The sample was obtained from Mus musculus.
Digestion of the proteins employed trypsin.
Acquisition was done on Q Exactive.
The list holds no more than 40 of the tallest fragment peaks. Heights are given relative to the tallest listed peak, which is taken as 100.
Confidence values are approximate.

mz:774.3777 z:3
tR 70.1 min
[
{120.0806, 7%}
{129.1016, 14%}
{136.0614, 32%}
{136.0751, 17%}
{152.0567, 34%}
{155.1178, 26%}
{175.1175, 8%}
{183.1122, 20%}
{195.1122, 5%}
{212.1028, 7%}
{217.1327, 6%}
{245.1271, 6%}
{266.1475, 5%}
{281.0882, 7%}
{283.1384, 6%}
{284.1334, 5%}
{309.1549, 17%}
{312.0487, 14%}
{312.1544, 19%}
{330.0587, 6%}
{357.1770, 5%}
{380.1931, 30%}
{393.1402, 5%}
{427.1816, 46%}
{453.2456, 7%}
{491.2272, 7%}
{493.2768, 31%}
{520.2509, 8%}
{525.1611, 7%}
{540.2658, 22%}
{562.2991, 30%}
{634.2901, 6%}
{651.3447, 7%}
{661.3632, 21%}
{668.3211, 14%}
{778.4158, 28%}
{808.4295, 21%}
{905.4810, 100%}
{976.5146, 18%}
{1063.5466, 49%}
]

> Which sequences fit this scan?
S[Phospho]IEDLQPPNALSAPFTNSLAR
Reliability: secure

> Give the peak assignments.
120.0806  immonium F
175.1175  y1
183.1122  b2-H3PO4
195.1122  PP internal
212.1028  PN internal
217.1327  PF-CO internal
245.1271  PF internal
281.0882  b2
283.1384  PNA internal
309.1549  PPN internal
312.1544  b3-H3PO4
357.1770  DLQ internal
380.1931  PPNA internal
427.1816  b4-H3PO4
453.2456  y8++
493.2768  PPNAL internal
525.1611  b4
540.2658  b5-H3PO4
661.3632  y6
668.3211  b6-H3PO4
778.4158  y15++
808.4295  y7
905.4810  y8
976.5146  y9
1063.5466  y10

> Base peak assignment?
At m/z 905.4810: y8, corresponding to the last 8 residues (PFTNSLAR), charge 1+.

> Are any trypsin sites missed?
None present.

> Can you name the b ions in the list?
b2 and b4.